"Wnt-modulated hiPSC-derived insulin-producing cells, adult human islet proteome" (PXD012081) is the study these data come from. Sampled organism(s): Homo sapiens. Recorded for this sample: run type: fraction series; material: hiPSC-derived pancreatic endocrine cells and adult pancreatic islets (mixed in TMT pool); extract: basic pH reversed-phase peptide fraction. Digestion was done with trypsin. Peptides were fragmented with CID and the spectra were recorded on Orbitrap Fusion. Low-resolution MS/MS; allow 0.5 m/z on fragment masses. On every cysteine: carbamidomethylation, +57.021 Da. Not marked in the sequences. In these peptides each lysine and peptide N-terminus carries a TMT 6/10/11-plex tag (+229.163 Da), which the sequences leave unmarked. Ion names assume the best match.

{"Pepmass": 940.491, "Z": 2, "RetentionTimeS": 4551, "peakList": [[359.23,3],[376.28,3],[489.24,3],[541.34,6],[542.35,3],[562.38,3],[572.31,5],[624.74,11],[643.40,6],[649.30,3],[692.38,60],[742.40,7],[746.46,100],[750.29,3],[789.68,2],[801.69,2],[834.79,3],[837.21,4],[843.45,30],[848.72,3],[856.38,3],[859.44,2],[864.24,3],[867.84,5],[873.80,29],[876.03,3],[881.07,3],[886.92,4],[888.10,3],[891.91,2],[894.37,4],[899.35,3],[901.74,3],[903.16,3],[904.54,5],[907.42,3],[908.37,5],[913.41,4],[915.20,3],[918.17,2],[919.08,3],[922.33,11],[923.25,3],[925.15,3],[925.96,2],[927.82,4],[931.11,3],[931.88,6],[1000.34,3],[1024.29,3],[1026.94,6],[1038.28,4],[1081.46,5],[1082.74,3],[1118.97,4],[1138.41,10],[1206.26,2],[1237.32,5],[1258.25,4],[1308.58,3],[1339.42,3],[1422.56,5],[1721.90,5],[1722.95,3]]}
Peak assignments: 376.28 y1+, 562.38 y2+, 649.30 y3+, 750.29 y4+, 864.24 y5+, 1024.29 y6+, 1138.41 y7+, 1308.58 y9+, 1422.56 y10+, 572.31 b3+, 643.40 b4+, 742.40 b5+, 856.38 b6+
Ranking:
#1 EVNAVNCNTSWK, 90%
Modifications: only the fixed ones | Elemental formula: C75[13C]8H132N20[15N]2O25S | Share of listed intensity explained: 12% | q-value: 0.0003 | Protein: Inositol 1,4,5-trisphosphate-gated calcium channel ITPR2 (ITPR2, Q14571) | Protein's organism: Homo sapiens | Observed mass: 1878.967 Da